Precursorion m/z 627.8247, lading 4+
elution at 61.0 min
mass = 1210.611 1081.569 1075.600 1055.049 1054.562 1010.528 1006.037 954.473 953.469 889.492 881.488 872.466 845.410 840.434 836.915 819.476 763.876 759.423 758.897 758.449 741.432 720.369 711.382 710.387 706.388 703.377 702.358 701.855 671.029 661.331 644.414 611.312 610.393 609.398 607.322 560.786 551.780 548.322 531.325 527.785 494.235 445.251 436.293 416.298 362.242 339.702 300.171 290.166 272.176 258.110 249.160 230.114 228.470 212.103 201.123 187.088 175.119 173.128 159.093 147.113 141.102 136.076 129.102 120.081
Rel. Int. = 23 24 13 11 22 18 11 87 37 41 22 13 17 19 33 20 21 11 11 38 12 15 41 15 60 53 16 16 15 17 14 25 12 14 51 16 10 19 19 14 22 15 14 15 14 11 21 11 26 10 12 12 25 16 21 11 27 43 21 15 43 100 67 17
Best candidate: VQHELVIYSTQEAEGLYWSKK, probability 99%
Modified residues: none
Elemental formula: C115H174N28O35
Error: +0.0 ppm
Backbone bonds with an ion: 14 of 20
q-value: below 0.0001
Protein: MORC family CW-type zinc finger protein 4 (MORC4, Q8TE76)
Organism: Homo sapiens
Observed mass: 2507.270 Da
Stretches of unproven order: V1-E4, T10-Q11, G15-L16, S19-K20
Annotated peaks: 129.102 is y1-18, 136.076 is Y immonium, 147.113 is y1, 159.093 is W immonium, 258.110 is int(AEG), 362.242 is y3, 494.235 is b4, 548.322 is y4, 607.322 is b5, 661.331 is y11-17(2+), 706.388 is b6, 711.382 is y5, 720.369 is y12(2+), 763.876 is y13(2+), 819.476 is b7, 845.410 is y14(2+), 881.488 is y7, 1010.528 is y8, 1081.569 is y9, 1210.611 is y10
Probably mixed in: ACALSIEESCRPGDKVPPIKPNAGEESVMNLDKLR (6+), giving 175.119 is y1, 416.298 is y3, 531.325 is y4, 644.414 is y5, 758.449 is y6, 889.492 is y7, 1075.600 is y9

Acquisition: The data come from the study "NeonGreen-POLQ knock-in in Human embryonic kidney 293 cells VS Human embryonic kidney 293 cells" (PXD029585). Organism of origin: Homo sapiens. Experimental condition: strain: HEK-293T; material: nuclear extract; extract: mNeonGreen-Trap immunoprecipitation. Proteins were subjected to digestion with trypsin. Instrument: Orbitrap Exploris 480 (fragmentation by HCD).